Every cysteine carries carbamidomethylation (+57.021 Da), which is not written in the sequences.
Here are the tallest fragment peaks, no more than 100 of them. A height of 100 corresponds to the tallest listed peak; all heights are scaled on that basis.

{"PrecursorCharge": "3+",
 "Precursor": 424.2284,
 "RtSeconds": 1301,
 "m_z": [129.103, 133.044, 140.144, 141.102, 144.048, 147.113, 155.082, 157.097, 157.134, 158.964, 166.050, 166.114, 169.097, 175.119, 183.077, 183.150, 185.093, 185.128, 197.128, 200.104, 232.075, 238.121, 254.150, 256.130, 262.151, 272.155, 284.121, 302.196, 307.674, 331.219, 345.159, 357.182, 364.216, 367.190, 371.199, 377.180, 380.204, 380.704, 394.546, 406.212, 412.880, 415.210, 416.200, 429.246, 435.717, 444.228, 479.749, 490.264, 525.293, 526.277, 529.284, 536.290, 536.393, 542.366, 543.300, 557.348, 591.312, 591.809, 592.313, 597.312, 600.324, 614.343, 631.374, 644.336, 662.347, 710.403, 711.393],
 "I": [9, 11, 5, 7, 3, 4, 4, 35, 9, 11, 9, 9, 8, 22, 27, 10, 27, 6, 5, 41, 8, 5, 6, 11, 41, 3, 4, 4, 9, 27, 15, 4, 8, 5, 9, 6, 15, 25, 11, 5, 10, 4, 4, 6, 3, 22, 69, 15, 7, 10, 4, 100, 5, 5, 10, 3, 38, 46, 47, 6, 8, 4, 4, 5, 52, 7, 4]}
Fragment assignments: 175.119: y(1) +R, 331.219: y(2) +R, 166.114: y(2)^2, 543.300: y(4) +PD, 272.155: y(4)^2, 614.343: y(5) +A, 307.674: y(5)^2, 364.216: y(6)^2 +L, 444.228: y(7)^2 +C, 479.749: y(8)^2 +A, 536.290: y(9)^2 +I, 600.324: y(10)^2 +Q, 200.104: b(2) +AQ, 525.293: y(4)-H2O, 526.277: y(4)-NH3, 597.312: y(5)-NH3, 710.403: y(6)-NH3, 435.717: y(7)-NH3^2, 591.312: y(10)-H2O^2, 591.809: y(10)-NH3^2, 183.077: b(2)-NH3, 141.102: internal AP-CO, 157.134: internal IA-CO, 169.097: internal AP, 185.128: internal IA, 232.075: internal AC, 345.159: internal IAC, 416.200: internal ACLA, 133.044: immonium C(cam), 592.313: y(10)-NH3^2 iso1
Proposed sequence: AQIACLAPDRR
How sure: firm, 99%
Modifications: only the fixed ones
Chemical formula: C52H91N19O16S
Matched intensity: 60%
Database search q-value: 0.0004

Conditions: Cleaved with trypsin. Spectra were acquired by HCD fragmentation; the instrument was LTQ Orbitrap Elite.